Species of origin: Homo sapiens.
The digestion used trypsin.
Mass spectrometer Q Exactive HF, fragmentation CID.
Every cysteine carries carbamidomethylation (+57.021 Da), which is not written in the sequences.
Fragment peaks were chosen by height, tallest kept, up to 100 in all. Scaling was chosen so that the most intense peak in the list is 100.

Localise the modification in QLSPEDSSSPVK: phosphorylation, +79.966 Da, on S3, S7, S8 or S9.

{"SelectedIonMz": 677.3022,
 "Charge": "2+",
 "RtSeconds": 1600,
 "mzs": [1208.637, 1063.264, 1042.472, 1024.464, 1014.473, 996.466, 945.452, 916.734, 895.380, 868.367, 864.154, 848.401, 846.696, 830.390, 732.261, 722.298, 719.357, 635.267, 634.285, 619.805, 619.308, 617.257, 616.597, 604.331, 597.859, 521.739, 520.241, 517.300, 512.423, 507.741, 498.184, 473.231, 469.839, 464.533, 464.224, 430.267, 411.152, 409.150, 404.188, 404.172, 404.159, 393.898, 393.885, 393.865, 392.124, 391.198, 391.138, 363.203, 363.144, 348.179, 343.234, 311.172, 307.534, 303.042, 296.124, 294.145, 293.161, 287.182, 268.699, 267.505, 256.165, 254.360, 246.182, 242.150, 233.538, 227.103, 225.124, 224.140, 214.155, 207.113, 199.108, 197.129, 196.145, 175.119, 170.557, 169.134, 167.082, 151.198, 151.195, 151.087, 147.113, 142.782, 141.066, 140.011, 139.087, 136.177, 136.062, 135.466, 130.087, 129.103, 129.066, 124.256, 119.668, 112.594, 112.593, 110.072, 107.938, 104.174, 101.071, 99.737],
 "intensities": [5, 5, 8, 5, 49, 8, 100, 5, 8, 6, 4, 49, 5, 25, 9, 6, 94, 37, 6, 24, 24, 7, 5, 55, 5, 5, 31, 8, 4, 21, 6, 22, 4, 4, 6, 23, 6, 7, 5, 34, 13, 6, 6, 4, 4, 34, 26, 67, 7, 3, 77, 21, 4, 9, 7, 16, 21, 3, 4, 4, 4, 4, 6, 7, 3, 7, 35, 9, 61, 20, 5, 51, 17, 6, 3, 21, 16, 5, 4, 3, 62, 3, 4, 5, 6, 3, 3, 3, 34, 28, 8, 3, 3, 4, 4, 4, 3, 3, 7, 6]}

The position is S3, as in QLS[Phospho]PEDSSSPVK. Checked against y6+ at 604.331, y7+ at 719.357 and y9+ at 945.452: S3 fits, no fit for S7. With the modification on S3 there is a fit to y6+ at 604.331, y7+ at 719.357 and y9+ at 945.452; with it on S8 there is not. Ion evidence (y6+ at 604.331, y7+ at 719.357 and y9+ at 945.452) fits S3, not S9.

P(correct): 99%
Identified fragments:
101.071	a1+
129.103	y1-H2O+
130.087	y1-NH3+
147.113	y1+
169.134	int(PV-CO)
197.129	int(PV)
199.108	int(PE-CO)
214.155	a2+
224.140	b2-H2O+
225.124	b2-NH3+
227.103	int(PE)
242.150	b2+
246.182	y2+
311.172	b3-H3PO4+
343.234	y3+
391.138	b3-H2O+
392.124	b3-NH3+
409.150	b3+
430.267	y4+
464.224	y9-H2O++
473.231	y9++
507.741	y10-H3PO4++
517.300	y5+
604.331	y6+
719.357	y7+
732.261	b6-H2O+
830.390	y8-H2O+
848.401	y8+
945.452	y9+
1014.473	y10-H3PO4+